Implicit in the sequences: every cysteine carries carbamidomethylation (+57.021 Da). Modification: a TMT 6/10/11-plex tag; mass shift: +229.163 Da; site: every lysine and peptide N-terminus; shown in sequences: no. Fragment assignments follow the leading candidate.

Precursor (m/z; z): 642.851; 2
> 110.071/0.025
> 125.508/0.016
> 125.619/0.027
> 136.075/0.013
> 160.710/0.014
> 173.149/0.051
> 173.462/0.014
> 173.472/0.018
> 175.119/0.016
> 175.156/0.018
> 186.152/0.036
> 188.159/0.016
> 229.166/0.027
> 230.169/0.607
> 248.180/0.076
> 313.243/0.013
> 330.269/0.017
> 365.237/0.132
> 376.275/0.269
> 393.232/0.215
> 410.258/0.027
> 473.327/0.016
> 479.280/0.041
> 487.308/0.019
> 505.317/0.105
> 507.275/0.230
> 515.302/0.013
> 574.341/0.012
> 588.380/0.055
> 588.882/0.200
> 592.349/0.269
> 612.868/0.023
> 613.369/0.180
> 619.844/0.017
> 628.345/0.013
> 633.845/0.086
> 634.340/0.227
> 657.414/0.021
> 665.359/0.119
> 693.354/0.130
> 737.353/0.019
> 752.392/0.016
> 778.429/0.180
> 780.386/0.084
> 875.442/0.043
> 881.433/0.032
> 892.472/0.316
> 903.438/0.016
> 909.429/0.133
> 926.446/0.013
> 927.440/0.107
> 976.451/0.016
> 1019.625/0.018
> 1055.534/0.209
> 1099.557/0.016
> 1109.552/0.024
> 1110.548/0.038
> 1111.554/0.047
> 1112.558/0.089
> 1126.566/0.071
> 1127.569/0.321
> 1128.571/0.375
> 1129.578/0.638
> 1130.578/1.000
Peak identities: 376.275 y1; 592.349 y3; 778.429 y4; 892.472 y6; 393.232 b1; 507.275 b3; 693.354 b4; 909.429 b6; 574.341 y3-H2O; 875.442 y6-NH3; 365.237 a1; 479.280 a3; 665.359 a4; 881.433 a6; 633.845 p-H2O++; 634.340 p-NH3++; 136.075 immonium Y; 230.169 whole tag
Ranking:
  YGGWTDK, 80%

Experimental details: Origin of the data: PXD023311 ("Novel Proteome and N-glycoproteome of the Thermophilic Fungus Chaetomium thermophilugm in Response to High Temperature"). In terms of species, the sample is from Thermochaetoides thermophila. The sample: strain: CGMCC 3.17990; material: mycelium; medium: CCM medium; time: 3 days growth; temperature: 30, 50 and 55 °C mixed in one TMT set; fraction: 7. Digestion of the proteins employed trypsin. Run on Q Exactive Plus, fragmented with HCD.